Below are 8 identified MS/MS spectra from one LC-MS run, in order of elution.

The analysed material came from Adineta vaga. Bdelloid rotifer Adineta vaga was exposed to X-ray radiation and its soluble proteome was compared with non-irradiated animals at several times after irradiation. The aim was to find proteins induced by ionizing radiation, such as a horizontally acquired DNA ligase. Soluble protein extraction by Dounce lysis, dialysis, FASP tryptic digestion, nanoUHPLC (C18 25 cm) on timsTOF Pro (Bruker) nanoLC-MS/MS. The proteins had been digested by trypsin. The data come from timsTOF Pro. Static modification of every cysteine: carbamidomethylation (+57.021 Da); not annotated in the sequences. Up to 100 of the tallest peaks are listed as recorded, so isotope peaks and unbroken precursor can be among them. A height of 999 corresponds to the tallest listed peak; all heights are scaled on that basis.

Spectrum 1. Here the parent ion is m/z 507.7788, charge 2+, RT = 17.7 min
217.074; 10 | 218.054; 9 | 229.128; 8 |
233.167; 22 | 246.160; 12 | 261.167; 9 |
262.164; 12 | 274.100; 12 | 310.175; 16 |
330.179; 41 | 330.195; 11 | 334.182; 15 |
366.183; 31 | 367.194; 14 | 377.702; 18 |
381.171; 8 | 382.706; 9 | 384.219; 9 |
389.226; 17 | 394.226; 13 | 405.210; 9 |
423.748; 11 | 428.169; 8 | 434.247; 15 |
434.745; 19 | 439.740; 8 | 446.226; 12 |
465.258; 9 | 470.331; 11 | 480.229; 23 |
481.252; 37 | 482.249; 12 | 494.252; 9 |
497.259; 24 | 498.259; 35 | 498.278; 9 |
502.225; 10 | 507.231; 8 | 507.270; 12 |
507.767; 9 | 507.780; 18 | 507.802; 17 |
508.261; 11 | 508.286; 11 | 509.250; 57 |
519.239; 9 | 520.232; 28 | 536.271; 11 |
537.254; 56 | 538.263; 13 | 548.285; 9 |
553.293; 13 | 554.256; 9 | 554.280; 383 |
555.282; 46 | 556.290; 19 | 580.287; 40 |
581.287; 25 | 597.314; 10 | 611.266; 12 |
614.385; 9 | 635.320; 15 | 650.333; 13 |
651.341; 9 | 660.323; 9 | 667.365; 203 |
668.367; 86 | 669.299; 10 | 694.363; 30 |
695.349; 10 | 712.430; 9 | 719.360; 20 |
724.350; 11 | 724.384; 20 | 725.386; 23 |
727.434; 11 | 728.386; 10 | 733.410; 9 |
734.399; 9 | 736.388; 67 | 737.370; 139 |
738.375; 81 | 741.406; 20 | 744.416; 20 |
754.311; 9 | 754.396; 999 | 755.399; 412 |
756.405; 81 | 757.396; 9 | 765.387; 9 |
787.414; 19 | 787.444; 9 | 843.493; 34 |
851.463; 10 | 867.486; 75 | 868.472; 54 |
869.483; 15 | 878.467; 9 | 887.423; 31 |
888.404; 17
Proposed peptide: FISLGNHAR
Confidence: very strong, 99%
Formula: C45H71N15O12
Annotated peaks:
| m/z | ion |
|---|---|
| 754.396 | y_7 |
| 755.399 | y_7 isotope |
| 554.280 | y_5 |
| 667.365 | y_6 |
| 737.370 | y_7-NH3 |
| 668.367 | y_6 isotope |
| 756.405 | y_7 2nd isotope |
| 738.375 | y_7-NH3 isotope |
| 867.486 | y_8 |
| 736.388 | y_7-H2O |
| 537.254 | y_5-NH3 |
| 555.282 | y_5 isotope |
| 330.179 | b_3-H2O |
| 497.259 | y_4 |
| 480.229 | y_4-NH3 |
| 233.167 | a_2 |
| 556.290 | y_5 2nd isotope |
| 377.702 | y_7 2+ |
| 507.780 | parent 2+ |
| 434.247 | y_8 2+ |
| 334.182 | y_6 2+ |
| 650.333 | y_6-NH3 |
| 246.160 | y_2 |
| 508.286 | parent 2+ isotope |
| 651.341 | y_6-NH3 isotope |
| 229.128 | y_2-NH3 |

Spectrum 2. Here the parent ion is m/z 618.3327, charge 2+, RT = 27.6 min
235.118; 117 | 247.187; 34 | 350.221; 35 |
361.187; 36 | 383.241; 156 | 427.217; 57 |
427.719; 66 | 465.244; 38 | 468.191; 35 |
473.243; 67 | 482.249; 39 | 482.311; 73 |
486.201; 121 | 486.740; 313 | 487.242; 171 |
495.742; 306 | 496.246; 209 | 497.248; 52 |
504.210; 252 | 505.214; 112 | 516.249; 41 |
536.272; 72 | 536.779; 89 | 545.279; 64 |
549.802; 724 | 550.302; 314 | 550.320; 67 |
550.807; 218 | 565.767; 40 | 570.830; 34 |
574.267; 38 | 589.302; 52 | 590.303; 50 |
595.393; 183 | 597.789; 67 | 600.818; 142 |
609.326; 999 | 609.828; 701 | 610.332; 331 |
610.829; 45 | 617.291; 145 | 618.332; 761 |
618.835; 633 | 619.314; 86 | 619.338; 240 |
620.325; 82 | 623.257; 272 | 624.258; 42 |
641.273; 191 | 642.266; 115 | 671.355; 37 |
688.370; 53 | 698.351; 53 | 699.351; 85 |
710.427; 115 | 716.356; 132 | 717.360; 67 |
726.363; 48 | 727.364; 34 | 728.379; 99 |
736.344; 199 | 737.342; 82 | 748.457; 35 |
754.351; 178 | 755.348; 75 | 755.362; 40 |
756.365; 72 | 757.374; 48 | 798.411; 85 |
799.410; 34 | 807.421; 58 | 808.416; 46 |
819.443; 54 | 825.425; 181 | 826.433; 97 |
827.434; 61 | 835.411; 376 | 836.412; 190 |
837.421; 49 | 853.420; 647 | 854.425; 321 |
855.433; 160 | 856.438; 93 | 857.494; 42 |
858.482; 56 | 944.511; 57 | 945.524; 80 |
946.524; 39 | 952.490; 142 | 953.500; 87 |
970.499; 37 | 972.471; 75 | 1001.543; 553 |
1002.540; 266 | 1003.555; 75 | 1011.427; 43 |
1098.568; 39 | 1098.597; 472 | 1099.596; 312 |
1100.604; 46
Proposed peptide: HPGSFDIVHVK
Confidence: very strong, 99%
Formula: C57H86N16O15
Annotated peaks:
| m/z | ion |
|---|---|
| 609.326 | parent-H2O 2+ |
| 618.332 | parent 2+ |
| 549.802 | y_10 2+ |
| 609.828 | parent-H2O 2+ isotope |
| 853.420 | b_8 |
| 618.835 | parent 2+ isotope |
| 1001.543 | y_9 |
| 1098.597 | y_10 |
| 835.411 | b_8-H2O |
| 610.332 | parent-H2O 2+ 2nd isotope |
| 854.425 | b_8 isotope |
| 550.302 | y_10 2+ isotope |
| 486.740 | b_9-H2O 2+ |
| 1099.596 | y_10 isotope |
| 495.742 | b_9 2+ |
| 623.257 | b_6-H2O |
| 1002.540 | y_9 isotope |
| 504.210 | int(PGSFD) |
| 619.338 | parent 2+ 2nd isotope |
| 550.807 | y_10 2+ 2nd isotope |
| 496.246 | b_9 2+ isotope |
| 736.344 | b_7-H2O |
| 641.273 | b_6 |
| 836.412 | b_8-H2O isotope |
| 595.393 | y_5 |
| 825.425 | a_8 |
| 754.351 | b_7 |
| 487.242 | b_9-H2O 2+ isotope |
| 855.433 | b_8 2nd isotope |
| 383.241 | y_3 |
| 617.291 | int(PGSFDI) |
| 235.118 | b_2 |
| 710.427 | y_6 |
| 505.214 | int(PGSFD) isotope |
| 826.433 | a_8 isotope |
| 856.438 | b_8 3rd isotope |
| 536.779 | b_10-H2O 2+ isotope |
| 737.342 | b_7-H2O isotope |
| 755.348 | b_7 isotope |
| 972.471 | b_9-H2O |
| 482.311 | y_4 |
| 536.272 | b_10-H2O 2+ |
| 545.279 | b_10 2+ |
| 827.434 | a_8 2nd isotope |
| 427.217 | b_8 2+ |
| 944.511 | y_8 |
| 837.421 | b_8-H2O 2nd isotope |
| 726.363 | a_7 |
| 1100.604 | y_10 2nd isotope |
| 610.829 | parent-H2O 2+ 3rd isotope |
| 624.258 | b_6-H2O isotope |
| 857.494 | y_7 |
| 465.244 | int(DIVH) |
| 350.221 | int(IVH) |
| 727.364 | a_7 isotope |

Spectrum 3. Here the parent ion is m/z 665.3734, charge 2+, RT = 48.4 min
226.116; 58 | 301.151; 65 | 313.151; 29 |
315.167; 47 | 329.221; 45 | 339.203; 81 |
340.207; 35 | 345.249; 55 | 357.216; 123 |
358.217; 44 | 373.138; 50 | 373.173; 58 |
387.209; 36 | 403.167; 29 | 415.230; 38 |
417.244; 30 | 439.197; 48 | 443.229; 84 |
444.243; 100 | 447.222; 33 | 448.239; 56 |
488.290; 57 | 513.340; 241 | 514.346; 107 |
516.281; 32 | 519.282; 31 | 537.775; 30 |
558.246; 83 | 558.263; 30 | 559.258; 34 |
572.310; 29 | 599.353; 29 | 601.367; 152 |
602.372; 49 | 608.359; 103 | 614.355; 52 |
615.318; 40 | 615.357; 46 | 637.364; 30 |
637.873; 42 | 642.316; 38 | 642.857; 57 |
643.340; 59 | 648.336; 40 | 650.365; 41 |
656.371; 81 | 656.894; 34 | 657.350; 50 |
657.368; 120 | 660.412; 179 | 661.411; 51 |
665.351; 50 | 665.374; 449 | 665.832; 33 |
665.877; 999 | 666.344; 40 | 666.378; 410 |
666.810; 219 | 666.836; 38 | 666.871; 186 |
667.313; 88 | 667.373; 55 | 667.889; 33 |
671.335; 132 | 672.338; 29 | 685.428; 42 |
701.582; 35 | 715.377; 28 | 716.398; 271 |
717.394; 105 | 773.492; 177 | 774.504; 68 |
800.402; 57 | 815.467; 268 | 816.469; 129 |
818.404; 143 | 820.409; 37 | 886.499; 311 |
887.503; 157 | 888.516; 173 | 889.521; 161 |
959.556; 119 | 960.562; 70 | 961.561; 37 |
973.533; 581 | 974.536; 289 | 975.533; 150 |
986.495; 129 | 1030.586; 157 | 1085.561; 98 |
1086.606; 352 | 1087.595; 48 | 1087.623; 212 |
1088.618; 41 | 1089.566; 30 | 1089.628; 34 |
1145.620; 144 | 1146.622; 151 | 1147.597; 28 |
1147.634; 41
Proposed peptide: DKLSAVDIAEIR
Confidence: very strong, 99%
Formula: C57H100N16O20
Annotated peaks:
| m/z | ion |
|---|---|
| 973.533 | y_9 |
| 665.374 | parent 2+ |
| 1086.606 | y_10 |
| 886.499 | y_8 |
| 974.536 | y_9 isotope |
| 716.398 | y_6 |
| 815.467 | y_7 |
| 887.503 | y_8 isotope |
| 601.367 | y_5 |
| 975.533 | y_9 2nd isotope |
| 816.469 | y_7 isotope |
| 357.216 | b_3 |
| 717.394 | y_6 isotope |
| 444.243 | b_4 |
| 656.371 | parent-H2O 2+ |
| 339.203 | b_3-H2O |
| 226.116 | b_2-H2O |
| 373.173 | int(SAVD) |
| 488.290 | y_4 |
| 614.355 | b_6 |
| 602.372 | y_5 isotope |
| 329.221 | a_3 |
| 358.217 | b_3 isotope |
| 340.207 | b_3-H2O isotope |
| 417.244 | y_3 |
| 599.353 | y_11-NH3 2+ |
Further peaks fit a co-eluting peptide: GKDAADLFPAVVK/2 at m/z 665.87, with b_3 301.151, y_3 345.249, b_5 443.229, y_5 513.340, y_6 660.412, b_7 671.335, y_7 773.492, b_8 818.404, y_8 888.516, y_9 959.556, b_10 986.495, b_11 1085.561, y_11 1145.620

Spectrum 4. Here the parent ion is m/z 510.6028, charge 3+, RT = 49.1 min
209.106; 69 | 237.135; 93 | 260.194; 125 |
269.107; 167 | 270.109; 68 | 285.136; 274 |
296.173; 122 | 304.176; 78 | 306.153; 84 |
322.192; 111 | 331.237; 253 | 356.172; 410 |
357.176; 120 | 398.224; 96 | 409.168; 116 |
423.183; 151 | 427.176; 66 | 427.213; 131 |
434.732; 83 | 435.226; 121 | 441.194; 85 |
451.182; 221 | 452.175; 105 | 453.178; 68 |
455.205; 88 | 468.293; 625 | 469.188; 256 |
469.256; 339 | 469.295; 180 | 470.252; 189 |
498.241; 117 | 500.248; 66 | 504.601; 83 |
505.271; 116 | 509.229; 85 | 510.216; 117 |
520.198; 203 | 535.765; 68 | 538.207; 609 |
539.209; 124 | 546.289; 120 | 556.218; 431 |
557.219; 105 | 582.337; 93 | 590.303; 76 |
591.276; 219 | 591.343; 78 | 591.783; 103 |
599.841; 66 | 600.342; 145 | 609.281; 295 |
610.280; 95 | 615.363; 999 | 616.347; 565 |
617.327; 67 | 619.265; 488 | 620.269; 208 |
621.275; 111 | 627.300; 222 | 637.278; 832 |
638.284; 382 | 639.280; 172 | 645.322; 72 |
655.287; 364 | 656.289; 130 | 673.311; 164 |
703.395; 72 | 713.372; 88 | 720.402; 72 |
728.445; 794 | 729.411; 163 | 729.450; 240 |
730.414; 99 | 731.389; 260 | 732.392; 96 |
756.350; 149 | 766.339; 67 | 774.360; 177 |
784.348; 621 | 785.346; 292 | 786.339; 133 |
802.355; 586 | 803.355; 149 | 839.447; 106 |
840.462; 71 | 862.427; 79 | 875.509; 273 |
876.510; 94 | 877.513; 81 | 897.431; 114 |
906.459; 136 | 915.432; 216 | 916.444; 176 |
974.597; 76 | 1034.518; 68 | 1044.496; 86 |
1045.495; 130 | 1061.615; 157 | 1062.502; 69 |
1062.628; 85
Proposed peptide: EAMHSVFLFHAIK
Confidence: very strong, 99%
Formula: C72H108N18O17S
Annotated peaks:
| m/z | ion |
|---|---|
| 615.363 | y_5 |
| 637.278 | b_6-H2O |
| 728.445 | y_6 |
| 468.293 | y_4 |
| 784.348 | b_7-H2O |
| 538.207 | b_5-H2O |
| 802.355 | b_7 |
| 556.218 | b_5 |
| 356.172 | int(FHA) |
| 638.284 | b_6-H2O isotope |
| 655.287 | b_6 |
| 469.256 | int(LFHA) |
| 785.346 | b_7-H2O isotope |
| 285.136 | int(FH) |
| 875.509 | y_7 |
| 469.188 | b_4 |
| 331.237 | y_3 |
| 729.450 | y_6 isotope |
| 451.182 | b_4-H2O |
| 591.276 | b_10-H2O 2+ |
| 915.432 | b_8 |
| 469.295 | y_4 isotope |
| 774.360 | a_7 |
| 269.107 | int(MH) |
| 1061.615 | y_9 |
| 803.355 | b_7 isotope |
| 656.289 | b_6 isotope |
| 260.194 | y_2 |
| 539.209 | b_5-H2O isotope |
| 357.176 | int(FHA) isotope |
| 897.431 | b_8-H2O |
| 557.219 | b_5 isotope |
| 591.783 | b_10-H2O 2+ isotope |
| 876.510 | y_7 isotope |
| 455.205 | int(MHSV) |
| 1044.496 | b_9-H2O |
| 441.194 | a_4 |
| 504.601 | parent-H2O 3+ |
| 877.513 | y_7 2nd isotope |
| 974.597 | y_8 |
| 1062.502 | b_9 |
| 1034.518 | a_9 |
| 270.109 | int(MH) isotope |
| 599.841 | y_10 2+ |
| 427.176 | int(AMHS) |

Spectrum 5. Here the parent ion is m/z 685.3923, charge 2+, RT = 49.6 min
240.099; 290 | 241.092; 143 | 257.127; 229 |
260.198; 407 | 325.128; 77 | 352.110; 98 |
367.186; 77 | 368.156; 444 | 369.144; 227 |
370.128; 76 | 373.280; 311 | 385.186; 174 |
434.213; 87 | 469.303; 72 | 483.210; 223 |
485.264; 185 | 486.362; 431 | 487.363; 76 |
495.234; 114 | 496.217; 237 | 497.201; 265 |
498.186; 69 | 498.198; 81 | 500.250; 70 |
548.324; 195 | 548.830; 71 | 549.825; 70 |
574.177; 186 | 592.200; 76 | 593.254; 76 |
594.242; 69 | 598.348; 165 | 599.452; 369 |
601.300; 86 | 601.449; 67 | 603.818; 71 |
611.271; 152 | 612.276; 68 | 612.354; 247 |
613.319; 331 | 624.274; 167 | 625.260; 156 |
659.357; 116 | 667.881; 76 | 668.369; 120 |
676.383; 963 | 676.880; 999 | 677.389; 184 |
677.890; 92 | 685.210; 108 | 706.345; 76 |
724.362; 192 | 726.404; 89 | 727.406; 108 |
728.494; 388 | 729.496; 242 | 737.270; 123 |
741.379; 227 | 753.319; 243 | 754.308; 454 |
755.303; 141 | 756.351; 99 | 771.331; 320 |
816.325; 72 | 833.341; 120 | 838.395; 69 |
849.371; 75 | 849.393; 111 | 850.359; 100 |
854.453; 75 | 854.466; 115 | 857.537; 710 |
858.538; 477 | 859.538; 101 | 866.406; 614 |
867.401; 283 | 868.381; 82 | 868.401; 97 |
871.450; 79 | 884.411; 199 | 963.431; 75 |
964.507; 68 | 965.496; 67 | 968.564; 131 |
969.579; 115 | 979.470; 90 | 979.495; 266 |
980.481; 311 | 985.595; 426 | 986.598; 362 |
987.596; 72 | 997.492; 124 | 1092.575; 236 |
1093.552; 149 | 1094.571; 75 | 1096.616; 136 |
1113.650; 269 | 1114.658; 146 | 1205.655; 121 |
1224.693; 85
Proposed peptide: QQQQEELLILK
Confidence: very strong, 99%
Formula: C60H104N16O20; Source protein: RBR-type E3 ubiquitin transferase (B3G3Y7); Position in protein: 24-34
Annotated peaks:
| m/z | ion |
|---|---|
| 676.880 | parent-NH3 2+ |
| 676.383 | parent-H2O 2+ |
| 857.537 | y_7 |
| 866.406 | b_7-H2O |
| 858.538 | y_7 isotope |
| 754.308 | b_6-NH3 |
| 368.156 | b_3-NH3 |
| 486.362 | y_4 |
| 985.595 | y_8 |
| 260.198 | y_2 |
| 728.494 | y_6 |
| 599.452 | y_5 |
| 986.598 | y_8 isotope |
| 771.331 | b_6 |
| 980.481 | b_8-NH3 |
| 373.280 | y_3 |
| 240.099 | b_2-NH3 |
| 1113.650 | y_9 |
| 979.495 | b_8-H2O |
| 612.354 | y_10-H2O 2+ |
| 753.319 | b_6-H2O |
| 729.496 | y_6 isotope |
| 496.217 | b_4-NH3 |
| 1092.575 | b_9-H2O |
| 257.127 | b_2 |
| 884.411 | b_7 |
| 548.324 | y_9-H2O 2+ |
| 485.264 | int(EELL) |
| 385.186 | b_3 |
| 624.274 | b_5-H2O |
| 625.260 | b_5-NH3 |
| 1093.552 | b_9-NH3 |
| 1114.658 | y_9 isotope |
| 1096.616 | y_9-NH3 |
| 968.564 | y_8-NH3 |
| 997.492 | b_8 |
| 1205.655 | b_10-H2O |
| 495.234 | b_4-H2O |
| 859.538 | y_7 2nd isotope |
| 1224.693 | y_10-NH3 |
| 487.363 | y_4 isotope |
| 469.303 | int(ELLI) |
| 987.596 | y_8 2nd isotope |
| 548.830 | y_9-H2O 2+ isotope |

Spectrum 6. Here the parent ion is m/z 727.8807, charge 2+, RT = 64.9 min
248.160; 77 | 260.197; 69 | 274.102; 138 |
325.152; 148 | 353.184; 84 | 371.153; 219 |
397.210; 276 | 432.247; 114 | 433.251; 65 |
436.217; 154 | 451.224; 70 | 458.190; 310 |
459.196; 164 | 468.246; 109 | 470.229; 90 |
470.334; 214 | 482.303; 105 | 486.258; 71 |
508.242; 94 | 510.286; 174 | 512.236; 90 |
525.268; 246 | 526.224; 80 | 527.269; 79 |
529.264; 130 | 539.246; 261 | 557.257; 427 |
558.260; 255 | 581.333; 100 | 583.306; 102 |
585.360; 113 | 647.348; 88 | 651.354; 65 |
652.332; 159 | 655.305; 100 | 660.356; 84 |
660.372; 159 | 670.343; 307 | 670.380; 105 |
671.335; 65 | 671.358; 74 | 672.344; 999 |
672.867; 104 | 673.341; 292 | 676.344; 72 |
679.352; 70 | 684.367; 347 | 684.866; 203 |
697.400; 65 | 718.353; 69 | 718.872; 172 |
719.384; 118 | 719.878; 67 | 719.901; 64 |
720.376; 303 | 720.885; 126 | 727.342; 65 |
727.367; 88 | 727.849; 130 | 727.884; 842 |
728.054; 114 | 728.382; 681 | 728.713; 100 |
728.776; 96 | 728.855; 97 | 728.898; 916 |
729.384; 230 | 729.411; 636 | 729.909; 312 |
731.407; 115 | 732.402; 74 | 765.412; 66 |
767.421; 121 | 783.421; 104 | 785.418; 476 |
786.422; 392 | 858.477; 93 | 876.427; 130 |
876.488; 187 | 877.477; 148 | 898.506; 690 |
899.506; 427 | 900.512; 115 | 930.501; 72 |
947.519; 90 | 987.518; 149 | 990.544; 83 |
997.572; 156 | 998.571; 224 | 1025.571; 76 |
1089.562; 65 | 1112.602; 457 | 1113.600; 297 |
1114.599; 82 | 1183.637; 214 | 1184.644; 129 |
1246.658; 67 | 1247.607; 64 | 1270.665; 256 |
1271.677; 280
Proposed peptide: SPSADVLIFNYTK
Confidence: very strong, 99%
Formula: C67H103N15O21
Annotated peaks:
| m/z | ion |
|---|---|
| 672.344 | y_5 |
| 727.884 | parent 2+ |
| 898.506 | y_7 |
| 728.382 | parent 2+ isotope |
| 785.418 | y_6 |
| 1112.602 | y_9 |
| 557.257 | b_6 |
| 899.506 | y_7 isotope |
| 786.422 | y_6 isotope |
| 684.367 | y_12 2+ |
| 458.190 | b_5 |
| 670.343 | b_7 |
| 1113.600 | y_9 isotope |
| 1271.677 | y_11 isotope |
| 539.246 | b_6-H2O |
| 1270.665 | y_11 |
| 558.260 | b_6 isotope |
| 525.268 | y_4 |
| 1183.637 | y_10 |
| 684.866 | y_12 2+ isotope |
| 718.872 | parent-H2O 2+ |
| 459.196 | b_5 isotope |
| 652.332 | b_7-H2O |
| 997.572 | y_8 |
| 325.152 | b_4-H2O |
| 274.102 | int(SAD) |
| 529.264 | a_6 |
| 1184.644 | y_10 isotope |
| 767.421 | y_6-H2O |
| 900.512 | y_7 2nd isotope |
| 783.421 | b_8 |
| 583.306 | int(PSADVL) |
| 655.305 | y_5-NH3 |
| 508.242 | y_4-NH3 |
| 470.229 | int(PSADV) |
| 1114.599 | y_9 2nd isotope |
| 248.160 | y_2 |
| 930.501 | b_9 |
| 765.412 | b_8-H2O |

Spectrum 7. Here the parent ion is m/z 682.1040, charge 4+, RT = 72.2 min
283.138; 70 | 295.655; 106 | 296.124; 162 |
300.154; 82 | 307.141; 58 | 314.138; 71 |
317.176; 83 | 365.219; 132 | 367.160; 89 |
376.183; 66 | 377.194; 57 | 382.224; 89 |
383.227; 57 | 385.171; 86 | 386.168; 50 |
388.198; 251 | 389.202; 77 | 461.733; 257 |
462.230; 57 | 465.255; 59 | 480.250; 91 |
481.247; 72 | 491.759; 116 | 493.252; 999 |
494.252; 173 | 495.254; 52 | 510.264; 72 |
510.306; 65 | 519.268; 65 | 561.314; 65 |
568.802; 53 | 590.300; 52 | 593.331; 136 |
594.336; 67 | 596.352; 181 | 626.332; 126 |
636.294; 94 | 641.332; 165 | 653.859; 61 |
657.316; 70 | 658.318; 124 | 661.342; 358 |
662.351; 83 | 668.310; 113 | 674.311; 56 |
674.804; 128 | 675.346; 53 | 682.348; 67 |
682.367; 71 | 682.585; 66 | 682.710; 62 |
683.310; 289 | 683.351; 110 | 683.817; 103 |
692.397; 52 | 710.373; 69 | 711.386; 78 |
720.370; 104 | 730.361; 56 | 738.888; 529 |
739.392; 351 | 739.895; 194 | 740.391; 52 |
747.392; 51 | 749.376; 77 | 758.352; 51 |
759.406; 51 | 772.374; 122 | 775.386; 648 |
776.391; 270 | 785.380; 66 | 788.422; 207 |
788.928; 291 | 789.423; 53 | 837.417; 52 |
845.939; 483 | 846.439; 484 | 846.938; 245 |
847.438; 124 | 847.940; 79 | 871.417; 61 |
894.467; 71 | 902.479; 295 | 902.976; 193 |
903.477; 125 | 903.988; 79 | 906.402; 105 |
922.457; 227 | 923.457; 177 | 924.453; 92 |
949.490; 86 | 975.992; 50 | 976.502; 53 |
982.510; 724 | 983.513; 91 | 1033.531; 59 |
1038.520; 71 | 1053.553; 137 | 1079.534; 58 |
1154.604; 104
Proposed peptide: LHGGQPANFLDVGGGVKEEQVLDAFK
Confidence: very strong, 99%
Formula: C122H189N33O38
Annotated peaks:
| m/z | ion |
|---|---|
| 493.252 | b_5 |
| 775.386 | b_8 |
| 738.888 | y_14 2+ |
| 846.439 | y_16 2+ isotope |
| 845.939 | y_16 2+ |
| 661.342 | b_7 |
| 739.392 | y_14 2+ isotope |
| 902.479 | y_17 2+ |
| 788.928 | y_15 2+ isotope |
| 776.391 | b_8 isotope |
| 461.733 | b_9 2+ |
| 388.198 | b_8 2+ |
| 846.938 | y_16 2+ 2nd isotope |
| 922.457 | b_9 |
| 788.422 | y_15 2+ |
| 739.895 | y_14 2+ 2nd isotope |
| 902.976 | y_17 2+ isotope |
| 923.457 | b_9 isotope |
| 494.252 | b_5 isotope |
| 593.331 | y_5 |
| 365.219 | y_3 |
| 903.477 | y_17 2+ 2nd isotope |
| 658.318 | int(PANFLD) |
| 847.438 | y_16 2+ 3rd isotope |
| 295.655 | b_6 2+ |
| 924.453 | b_9 2nd isotope |
| 480.250 | y_4 |
| 949.490 | y_8 |
| 662.351 | b_7 isotope |
| 300.154 | int(LDA) |
| 749.376 | b_22 3+ |
| 283.138 | int(GQP) |
| 710.373 | y_13 2+ |
| 594.336 | y_5 isotope |
| 465.255 | a_5 |
| 462.230 | b_9 2+ isotope |
| 730.361 | y_14-NH3 2+ |
| 789.423 | y_15 2+ 2nd isotope |
| 495.254 | b_5 2nd isotope |
| 740.391 | y_14 2+ 3rd isotope |
| 837.417 | y_16-NH3 2+ |
| 590.300 | b_6 |
| 692.397 | y_6 |
| 747.392 | a_8 |
| 758.352 | b_8-NH3 |

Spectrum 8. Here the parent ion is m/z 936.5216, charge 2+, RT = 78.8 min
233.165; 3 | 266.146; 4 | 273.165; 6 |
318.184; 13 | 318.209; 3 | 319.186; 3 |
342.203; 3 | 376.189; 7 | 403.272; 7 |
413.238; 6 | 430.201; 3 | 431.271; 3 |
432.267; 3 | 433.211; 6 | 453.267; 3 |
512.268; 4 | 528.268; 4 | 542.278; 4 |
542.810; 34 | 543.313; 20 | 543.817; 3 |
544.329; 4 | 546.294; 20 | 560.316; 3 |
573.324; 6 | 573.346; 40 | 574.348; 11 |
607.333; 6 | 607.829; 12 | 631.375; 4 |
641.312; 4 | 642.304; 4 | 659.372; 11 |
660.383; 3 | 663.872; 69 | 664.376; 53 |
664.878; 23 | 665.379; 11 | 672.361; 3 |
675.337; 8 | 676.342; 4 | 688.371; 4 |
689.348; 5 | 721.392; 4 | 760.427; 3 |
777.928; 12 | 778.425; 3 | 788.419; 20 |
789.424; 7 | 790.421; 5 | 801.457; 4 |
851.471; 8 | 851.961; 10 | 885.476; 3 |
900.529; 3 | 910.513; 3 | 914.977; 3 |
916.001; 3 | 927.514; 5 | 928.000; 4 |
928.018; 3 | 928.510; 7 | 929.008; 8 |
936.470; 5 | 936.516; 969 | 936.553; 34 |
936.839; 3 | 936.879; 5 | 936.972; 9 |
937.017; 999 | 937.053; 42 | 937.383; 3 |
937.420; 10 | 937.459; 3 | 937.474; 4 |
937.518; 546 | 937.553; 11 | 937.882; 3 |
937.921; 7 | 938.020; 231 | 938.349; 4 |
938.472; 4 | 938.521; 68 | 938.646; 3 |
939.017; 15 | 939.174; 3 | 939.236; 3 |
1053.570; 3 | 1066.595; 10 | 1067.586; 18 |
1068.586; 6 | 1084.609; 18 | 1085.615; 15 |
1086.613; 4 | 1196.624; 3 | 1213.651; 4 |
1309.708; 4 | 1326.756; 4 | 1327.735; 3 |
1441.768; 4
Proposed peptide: AVFIDLEPSVIDEIRR
Confidence: very strong, 99%
Formula: C84H138N22O26
Annotated peaks:
| m/z | ion |
|---|---|
| 936.516 | parent 2+ |
| 663.872 | y_11 2+ |
| 664.376 | y_11 2+ isotope |
| 573.346 | y_4 |
| 542.810 | y_9 2+ |
| 664.878 | y_11 2+ 2nd isotope |
| 543.313 | y_9 2+ isotope |
| 546.294 | b_5 |
| 788.419 | b_7 |
| 1084.609 | y_9 |
| 1067.586 | y_9-NH3 |
| 1085.615 | y_9 isotope |
| 318.184 | b_3 |
| 777.928 | y_13 2+ |
| 665.379 | y_11 2+ 3rd isotope |
| 574.348 | y_4 isotope |
| 659.372 | b_6 |
| 1066.595 | y_9-H2O |
| 851.471 | y_14 2+ |
| 929.008 | parent-NH3 2+ 2nd isotope |
| 928.510 | parent-NH3 2+ isotope |
| 376.189 | int(FID) |
| 403.272 | a_4 |
| 789.424 | b_7 isotope |
| 607.333 | y_10 2+ |
| 1068.586 | y_9-NH3 isotope |
| 927.514 | parent-H2O 2+ |
| 790.421 | b_7 2nd isotope |
| 512.268 | int(PSVID) |
| 1086.613 | y_9 2nd isotope |
| 641.312 | int(PSVIDE) |
| 721.392 | y_12 2+ |
| 1326.756 | y_11 |
| 1441.768 | y_12 |
| 688.371 | y_5 |
| 1309.708 | y_11-NH3 |
| 1213.651 | y_10 |
| 801.457 | y_6 |
| 928.000 | parent-NH3 2+ |
| 1053.570 | b_10-H2O |
| 928.018 | parent-H2O 2+ isotope |
| 760.427 | a_7 |
| 900.529 | y_7 |
| 1196.624 | y_10-NH3 |
| 431.271 | b_4 |
| 778.425 | y_13 2+ isotope |
| 342.203 | int(IDL) |
| 885.476 | b_8 |
| 543.817 | y_9 2+ 2nd isotope |
| 319.186 | b_3 isotope |